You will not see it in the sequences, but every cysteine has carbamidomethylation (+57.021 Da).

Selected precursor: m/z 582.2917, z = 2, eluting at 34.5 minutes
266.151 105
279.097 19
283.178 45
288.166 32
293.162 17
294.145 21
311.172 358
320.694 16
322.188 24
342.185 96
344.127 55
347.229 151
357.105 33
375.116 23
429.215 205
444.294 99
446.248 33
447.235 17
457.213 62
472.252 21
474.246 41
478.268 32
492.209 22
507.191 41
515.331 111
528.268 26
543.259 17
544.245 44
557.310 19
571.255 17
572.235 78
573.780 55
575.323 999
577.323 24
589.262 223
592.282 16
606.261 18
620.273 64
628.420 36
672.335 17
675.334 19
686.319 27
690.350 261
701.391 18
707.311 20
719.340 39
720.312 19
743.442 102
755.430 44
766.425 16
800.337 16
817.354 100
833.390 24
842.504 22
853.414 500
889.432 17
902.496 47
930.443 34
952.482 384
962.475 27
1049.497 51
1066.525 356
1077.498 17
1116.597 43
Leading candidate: PNVYDPMISK
Reliability: 0.99
Other candidates: none
Modified residues: none | Monoisotopic mass: 1162.5692 Da | Intensity explained: 78% | Bonds covered: 8 of 9 | Termini: one end was not made by the enzyme | Residues whose order the peaks leave open: S9-K10
Fragment assignments: 279.097 [YD internal], 283.178 [a3], 288.166 [y5++], 293.162 [b3-H2O], 294.145 [b3-NH3], 311.172 [b3], 342.185 [PMI internal], 344.127 [DPM internal], 347.229 [y3], 429.215 [PMIS internal], 457.213 [b4-NH3], 478.268 [y4], 492.209 [NVYD internal], 507.191 [YDPM internal], 557.310 [y5-H2O], 571.255 [b5-H2O], 572.235 [b5-NH3], 573.780 [parent-NH3++], 575.323 [y5], 589.262 [b5], 672.335 [y6-H2O], 686.319 [b6], 690.350 [y6], 800.337 [b7-NH3], 817.354 [b7], 853.414 [y7], 930.443 [b8], 952.482 [y8], 1049.497 [y9-NH3], 1066.525 [y9]

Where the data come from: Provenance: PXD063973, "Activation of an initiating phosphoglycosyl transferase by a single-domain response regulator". Origin (species): Myxococcus xanthus DK 1622. Experimental condition: strain: DK1622 background; material: cells. Digestion of the proteins employed trypsin. Mass spectrometer Orbitrap Exploris 480, fragmentation HCD.